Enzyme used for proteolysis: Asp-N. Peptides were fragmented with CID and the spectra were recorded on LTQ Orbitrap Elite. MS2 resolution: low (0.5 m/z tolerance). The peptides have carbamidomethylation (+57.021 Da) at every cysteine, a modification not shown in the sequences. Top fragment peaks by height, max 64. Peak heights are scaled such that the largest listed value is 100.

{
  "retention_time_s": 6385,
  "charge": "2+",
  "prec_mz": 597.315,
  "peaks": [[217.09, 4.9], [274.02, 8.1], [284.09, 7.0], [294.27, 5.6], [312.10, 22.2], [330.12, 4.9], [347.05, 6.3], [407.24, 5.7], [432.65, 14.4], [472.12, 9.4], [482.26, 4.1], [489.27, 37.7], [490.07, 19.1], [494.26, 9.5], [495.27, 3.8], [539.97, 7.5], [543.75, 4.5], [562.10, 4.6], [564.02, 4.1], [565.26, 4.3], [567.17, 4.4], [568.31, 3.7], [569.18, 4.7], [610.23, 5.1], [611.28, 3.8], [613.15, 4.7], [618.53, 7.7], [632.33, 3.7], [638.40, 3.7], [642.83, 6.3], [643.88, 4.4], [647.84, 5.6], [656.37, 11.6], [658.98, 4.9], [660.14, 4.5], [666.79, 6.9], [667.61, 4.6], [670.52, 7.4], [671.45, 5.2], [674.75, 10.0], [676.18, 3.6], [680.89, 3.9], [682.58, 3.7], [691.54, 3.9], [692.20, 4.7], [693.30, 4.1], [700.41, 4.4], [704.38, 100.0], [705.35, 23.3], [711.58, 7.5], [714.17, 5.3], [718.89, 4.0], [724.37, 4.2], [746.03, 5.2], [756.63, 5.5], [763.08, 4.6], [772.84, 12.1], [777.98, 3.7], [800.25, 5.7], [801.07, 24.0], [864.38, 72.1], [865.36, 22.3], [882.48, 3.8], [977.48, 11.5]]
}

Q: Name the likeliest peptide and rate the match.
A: DTICPLSIFK, probability 99%

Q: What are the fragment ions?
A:
m/z 217.09: b2
m/z 294.27: y2
m/z 312.10: b3-H2O
m/z 330.12: b3
m/z 407.24: y3
m/z 432.65: y7^2
m/z 472.12: b4-H2O
m/z 489.27: y8^2
m/z 494.26: y4
m/z 495.27: y4+i
m/z 569.18: b5-H2O
m/z 700.41: b6
m/z 704.38: y6
m/z 705.35: y6+i
m/z 864.38: y7
m/z 865.36: y7+i
m/z 882.48: b8-H2O
m/z 977.48: y8

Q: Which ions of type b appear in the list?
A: b2, b3 and b6.

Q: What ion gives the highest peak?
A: The peak at m/z 704.38 is y6: the last 6 residues (PLSIFK), charge 1+.

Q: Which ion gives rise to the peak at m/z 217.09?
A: The peak at m/z 217.09 is the ion b2, which here means the first 2 residues (DT), charge 1+.

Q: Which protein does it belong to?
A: Probable acid phosphatase SPBC4.06 (SPBC4.06, Q9USS6), residues 433 to 442.